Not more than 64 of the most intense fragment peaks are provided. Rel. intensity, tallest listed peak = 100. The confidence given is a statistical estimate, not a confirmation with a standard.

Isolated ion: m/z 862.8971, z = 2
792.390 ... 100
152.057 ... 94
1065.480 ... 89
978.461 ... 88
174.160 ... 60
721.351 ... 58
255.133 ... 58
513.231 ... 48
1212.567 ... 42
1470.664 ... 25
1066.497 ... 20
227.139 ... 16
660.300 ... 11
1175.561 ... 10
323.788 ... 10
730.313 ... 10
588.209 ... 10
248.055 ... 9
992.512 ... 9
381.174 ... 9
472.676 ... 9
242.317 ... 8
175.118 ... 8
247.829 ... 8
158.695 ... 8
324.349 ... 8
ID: [+26.0157]-LDSGNFSWASEQTTR
Conf.: strong
Not ruled out: nothing close
Monoisotopic mass: 1723.7802 Da
Precursor mass error: -0.3 ppm
Source protein: Small ribosomal subunit protein eS8 (rps-8, P48156)
Protein's organism: Caenorhabditis elegans
Measured neutral mass: 1723.780 Da
Peak labels: 175.118 y1; 721.351 y6; 792.390 y7; 978.461 y8; 1065.480 y9; 1212.567 y10; 1470.664 y13; 255.133 b2; 513.231 b5; 660.300 b6; 381.174 b4-H2O; 730.313 b7-NH3; 227.139 a2

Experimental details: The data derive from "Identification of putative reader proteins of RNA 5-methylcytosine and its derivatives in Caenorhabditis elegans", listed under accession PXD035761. Species of origin: Caenorhabditis elegans. Whole-worm lysate pulldown with biotinylated modified RNA baits; TCEP reduction, iodoacetamide alkylation, Lys-C/trypsin digestion, C18 desalting; nano RP-LC (50 cm EASY-Spray C18, 4 h gradient) on Q Exactive, DDA top-15 HCD; MaxQuant, iBAQ. Protease: trypsin. Spectra from Q Exactive. Note that fragments of known charge are reported as if singly charged.